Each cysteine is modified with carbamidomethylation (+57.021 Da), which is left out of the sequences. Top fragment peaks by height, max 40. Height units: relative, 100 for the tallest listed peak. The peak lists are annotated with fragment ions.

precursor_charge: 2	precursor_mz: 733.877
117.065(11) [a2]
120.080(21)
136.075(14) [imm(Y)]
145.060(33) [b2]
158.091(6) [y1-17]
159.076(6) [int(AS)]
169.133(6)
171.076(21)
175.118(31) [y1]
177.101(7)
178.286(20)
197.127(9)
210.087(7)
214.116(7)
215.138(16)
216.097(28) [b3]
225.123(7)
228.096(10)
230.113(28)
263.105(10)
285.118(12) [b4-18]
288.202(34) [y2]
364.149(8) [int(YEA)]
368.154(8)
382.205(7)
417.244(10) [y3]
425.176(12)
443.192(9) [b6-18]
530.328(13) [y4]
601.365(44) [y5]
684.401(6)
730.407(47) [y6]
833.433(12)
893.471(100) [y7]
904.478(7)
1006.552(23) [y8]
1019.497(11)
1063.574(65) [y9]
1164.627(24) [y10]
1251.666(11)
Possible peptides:
* SGASTGIYEALELR, high
Modifications: none | Formula: C63H103N17O23 | Calculated mass: 1465.7413 Da | Backbone bonds with an ion: 12 of 13 | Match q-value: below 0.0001 | Observed mass: 1465.739 Da | Order not shown by the fragments: S1-G2

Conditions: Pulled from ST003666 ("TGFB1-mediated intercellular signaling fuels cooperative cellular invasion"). Taxon: Homo sapiens. Conditions of this sample: material: conditioned medium; strain: leader subpopulation. Protease: trypsin. Instrument: Thermo Orbitrap Fusion Lumos Tribrid; fragmentation: HCD.